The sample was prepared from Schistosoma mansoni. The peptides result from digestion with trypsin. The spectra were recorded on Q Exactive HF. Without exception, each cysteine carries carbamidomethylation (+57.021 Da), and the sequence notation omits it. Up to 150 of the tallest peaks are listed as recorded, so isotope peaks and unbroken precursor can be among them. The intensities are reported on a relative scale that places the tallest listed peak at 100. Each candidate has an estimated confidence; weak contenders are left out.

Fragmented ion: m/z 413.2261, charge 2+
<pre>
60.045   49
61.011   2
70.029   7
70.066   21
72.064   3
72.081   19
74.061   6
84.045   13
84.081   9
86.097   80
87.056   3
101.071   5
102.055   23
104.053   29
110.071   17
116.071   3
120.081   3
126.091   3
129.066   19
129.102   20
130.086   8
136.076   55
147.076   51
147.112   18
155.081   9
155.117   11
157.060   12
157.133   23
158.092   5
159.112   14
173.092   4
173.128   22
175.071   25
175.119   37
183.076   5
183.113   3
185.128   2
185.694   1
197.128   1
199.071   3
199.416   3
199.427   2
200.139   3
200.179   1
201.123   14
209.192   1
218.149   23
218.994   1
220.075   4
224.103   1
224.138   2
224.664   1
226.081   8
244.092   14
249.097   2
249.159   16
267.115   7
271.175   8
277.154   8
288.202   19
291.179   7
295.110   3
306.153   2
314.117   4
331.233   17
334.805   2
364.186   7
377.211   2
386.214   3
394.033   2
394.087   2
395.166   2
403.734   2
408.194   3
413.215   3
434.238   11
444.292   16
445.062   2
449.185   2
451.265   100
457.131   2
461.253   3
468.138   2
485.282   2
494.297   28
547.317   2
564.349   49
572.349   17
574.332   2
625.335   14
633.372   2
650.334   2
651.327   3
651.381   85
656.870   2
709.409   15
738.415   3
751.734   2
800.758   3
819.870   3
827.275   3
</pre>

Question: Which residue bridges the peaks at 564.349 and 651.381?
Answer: A residue mass of 87.032, that of serine (S), matches the observed gap of 87.032.

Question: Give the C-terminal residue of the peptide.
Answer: Arginine, written R.

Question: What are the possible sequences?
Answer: SSSLYIR
Certainty: almost certain, 99%

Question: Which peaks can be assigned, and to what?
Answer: 175.119 y_1; 288.202 y_2; 451.265 y_3; 564.349 y_4; 651.381 y_5; 738.415 y_6; 175.071 b_2; 651.327 b_6; 158.092 y_1-NH3; 271.175 y_2-NH3; 434.238 y_3-NH3; 547.317 y_4-NH3; 633.372 y_5-H2O; 157.060 b_2-H2O; 244.092 b_3-H2O; 60.045 a_1; 147.076 a_2; 173.128 int SL-CO; 183.113 int SL-H2O; 201.123 int SL; 249.159 int LY-CO; 277.154 int LY; 364.186 int SLY; 86.097 Imm-L/I; 136.076 Imm-Y

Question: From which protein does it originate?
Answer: Putative serine/arginine rich splicing factor (A0A3Q0KE47), residues 5 to 11 (not unique: other genes encoding it, 1).

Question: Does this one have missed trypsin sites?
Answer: Count: 0.

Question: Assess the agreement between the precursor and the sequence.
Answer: Theoretical m/z 413.2269; mass error -1.9 ppm.

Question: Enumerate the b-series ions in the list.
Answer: b2 and b6.